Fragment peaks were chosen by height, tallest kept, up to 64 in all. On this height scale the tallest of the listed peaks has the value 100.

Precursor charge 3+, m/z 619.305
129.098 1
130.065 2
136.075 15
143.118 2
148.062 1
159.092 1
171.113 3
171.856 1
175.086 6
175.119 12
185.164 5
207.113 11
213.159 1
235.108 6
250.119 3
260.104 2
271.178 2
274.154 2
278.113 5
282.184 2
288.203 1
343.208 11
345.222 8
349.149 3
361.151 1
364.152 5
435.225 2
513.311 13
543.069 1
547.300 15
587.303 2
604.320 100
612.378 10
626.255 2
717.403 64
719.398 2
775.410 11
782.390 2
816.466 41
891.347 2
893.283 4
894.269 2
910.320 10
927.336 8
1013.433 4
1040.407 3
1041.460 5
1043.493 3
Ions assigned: 136.075: Y immonium; 143.118: internal GI-CO; 159.092: W immonium; 171.113: internal GI; 175.119: y1; 185.164: internal IV-CO; 207.113: a2; 213.159: internal IV; 235.108: b2; 250.119: internal YN-CO; 260.104: internal GW(+15.99); 271.178: y2-NH3; 274.154: y4^2; 278.113: internal YN; 288.203: y2; 345.222: y3; 349.149: b3; 547.300: y4; 604.320: y5; 626.255: b5; 717.403: y6; 816.466: y7; 910.320: b8-NH3; 927.336: b8
Assignment: AYNYNEDGIVLGW(+15.99)GLR [90%]
PTMs: oxidation on W13; Elemental formula: C84H122N22O26; Taxon: Sordaria macrospora; Measured neutral mass: 1854.893 Da

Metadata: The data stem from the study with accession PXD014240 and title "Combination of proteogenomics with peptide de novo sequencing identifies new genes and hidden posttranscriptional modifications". The analysed material came from Sordaria macrospora. Protease used: trypsin.